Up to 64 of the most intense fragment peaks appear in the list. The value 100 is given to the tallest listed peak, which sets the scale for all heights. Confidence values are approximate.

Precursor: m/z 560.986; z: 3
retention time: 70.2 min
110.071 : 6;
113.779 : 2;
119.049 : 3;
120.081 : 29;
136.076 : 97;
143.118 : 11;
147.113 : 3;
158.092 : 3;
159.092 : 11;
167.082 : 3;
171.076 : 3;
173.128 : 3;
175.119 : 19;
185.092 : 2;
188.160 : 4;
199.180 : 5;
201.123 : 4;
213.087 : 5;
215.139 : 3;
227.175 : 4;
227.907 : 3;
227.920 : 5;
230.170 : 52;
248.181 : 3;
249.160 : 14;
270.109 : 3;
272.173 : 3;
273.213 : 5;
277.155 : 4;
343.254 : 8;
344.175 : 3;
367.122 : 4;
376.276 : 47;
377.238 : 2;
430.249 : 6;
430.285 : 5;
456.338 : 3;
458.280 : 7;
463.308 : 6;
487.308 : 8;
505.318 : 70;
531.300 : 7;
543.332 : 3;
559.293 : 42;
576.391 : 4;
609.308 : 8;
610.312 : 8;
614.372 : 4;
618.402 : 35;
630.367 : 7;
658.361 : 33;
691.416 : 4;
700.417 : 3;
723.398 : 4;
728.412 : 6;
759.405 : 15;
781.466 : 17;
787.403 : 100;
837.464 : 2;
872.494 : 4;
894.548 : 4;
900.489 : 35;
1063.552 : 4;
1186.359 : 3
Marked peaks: 376.276 is y(1) +K[+229.1629], 505.318 is y(2) +E, 618.402 is y(3) +L, 781.466 is y(4) +Y, 894.548 is y(5) +L, 430.249 is b(2) +[+229.1629]-AE, 559.293 is b(3) +E, 658.361 is b(4) +V, 787.403 is b(5) +E, 900.489 is b(6) +L, 1063.552 is b(7) +Y, 487.308 is y(2)-H2O, 273.213 is a(1), 531.300 is a(3), 630.367 is a(4), 759.405 is a(5), 872.494 is a(6), 249.160 is internal LY-CO, 277.155 is internal LY, 136.076 is imm. Y, 230.170 is tag ion
Candidate peptides:
  [+229.1629]-AEEVELYLEK[+229.1629], probability 99%
Modified residues: a TMT 6/10/11-plex tag on the N-terminus and a TMT 6/10/11-plex tag on K10
Calculated mass: 1679.9387 Da
Cleavages seen: 8 of 9
Observed mass: 1679.936 Da

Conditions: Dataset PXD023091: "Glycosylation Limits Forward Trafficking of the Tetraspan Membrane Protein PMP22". Species: Homo sapiens. Conditions of this sample: strain: HEK293; material: cell lysate; treatment: anti-myc co-immunoprecipitation (PMP22 bait); extract: anti-myc immunoprecipitate; method: TMT 6-plex, MudPIT LC-MS/MS. Proteolysis: trypsin. How were the ions fragmented? By HCD.